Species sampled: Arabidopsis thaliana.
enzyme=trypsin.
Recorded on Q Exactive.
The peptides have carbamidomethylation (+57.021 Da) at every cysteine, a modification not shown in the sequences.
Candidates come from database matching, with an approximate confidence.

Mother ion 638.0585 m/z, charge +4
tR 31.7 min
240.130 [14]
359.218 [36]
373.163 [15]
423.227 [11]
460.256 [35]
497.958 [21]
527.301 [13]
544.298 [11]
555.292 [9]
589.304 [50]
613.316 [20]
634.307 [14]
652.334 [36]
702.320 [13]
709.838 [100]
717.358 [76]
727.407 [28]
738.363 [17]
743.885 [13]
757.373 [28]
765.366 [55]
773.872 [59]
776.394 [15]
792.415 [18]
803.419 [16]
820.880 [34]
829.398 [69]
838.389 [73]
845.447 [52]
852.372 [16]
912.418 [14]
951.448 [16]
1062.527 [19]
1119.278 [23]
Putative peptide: EKDVIAAM(+15.99)EQDTDELKQETPSR (prob. 0.90)
Modifications: oxidation on M8; Chemical formula: C104H173N29O43S; Calculated monoisotopic mass: 2548.1963 Da; Matched intensity: 64%; Backbone bonds with an ion: 10 of 21; Stretches of unproven order: E1-A7, T12-D13, E14-L15, T19-R22
Peaks accounted for: 240.130 (b2-H2O), 423.227 (y7(2+)), 460.256 (y4), 544.298 (y9(2+)), 589.304 (y5), 652.334 (y11(2+)), 709.838 (y12(2+)), 717.358 (y6), 727.407 (b7), 765.366 (y13-NH3(2+)), 773.872 (y13(2+)), 829.398 (y14-H2O(2+)), 838.389 (y14(2+)), 845.447 (y7)